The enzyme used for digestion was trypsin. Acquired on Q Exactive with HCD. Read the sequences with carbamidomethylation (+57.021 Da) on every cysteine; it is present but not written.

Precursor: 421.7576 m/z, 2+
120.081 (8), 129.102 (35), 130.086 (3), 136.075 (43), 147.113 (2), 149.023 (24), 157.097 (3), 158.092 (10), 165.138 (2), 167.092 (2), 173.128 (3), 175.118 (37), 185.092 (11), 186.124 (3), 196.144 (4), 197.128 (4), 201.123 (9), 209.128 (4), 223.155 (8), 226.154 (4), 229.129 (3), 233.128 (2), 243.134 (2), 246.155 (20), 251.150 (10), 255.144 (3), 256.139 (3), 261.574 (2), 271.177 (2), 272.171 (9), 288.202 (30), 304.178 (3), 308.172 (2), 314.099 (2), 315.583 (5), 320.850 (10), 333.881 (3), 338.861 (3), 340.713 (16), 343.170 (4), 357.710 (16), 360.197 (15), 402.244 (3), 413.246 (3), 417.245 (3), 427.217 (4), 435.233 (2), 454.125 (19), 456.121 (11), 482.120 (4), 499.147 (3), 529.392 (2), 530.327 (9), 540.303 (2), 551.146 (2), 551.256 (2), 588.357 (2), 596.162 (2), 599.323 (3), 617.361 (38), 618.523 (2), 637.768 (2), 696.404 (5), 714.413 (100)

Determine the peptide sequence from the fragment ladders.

A precursor at m/z 421.7576 with charge 2+ means a neutral mass of 841.501 Da.

Start at 19.018 (water plus a proton) and follow the y series from the C-terminus:
y1 175.118: +156.100 = R
y2 288.202: +113.084 = L/I
y3 417.245: +129.043 = E
y4 530.327: +113.082 = L/I
y5 617.361: +87.034 = S
y6 714.413: +97.052 = P
Remaining mass between the last y ion and MH+: 128.09 = K

Answer: the peptide is KPSIELR, with calculated mass 841.502 Da. These steps cannot tell L from I.

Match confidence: 99%
Assigned peaks: {"157.097": "int PS-CO", "158.092": "y(1)-NH3", "173.128": "int SI-CO", "175.118": "y(1)", "185.092": "int PS", "201.123": "int SI", "209.128": "b(2)-NH3", "226.154": "b(2)", "243.134": "int IE", "271.177": "y(2)-NH3", "288.202": "y(2)", "357.710": "y(6)²⁺", "413.246": "precursor-NH3²⁺", "417.245": "y(3)", "427.217": "int PSIE", "530.327": "y(4)", "540.303": "int PSIEL", "617.361": "y(5)", "696.404": "y(6)-H2O", "714.413": "y(6)"}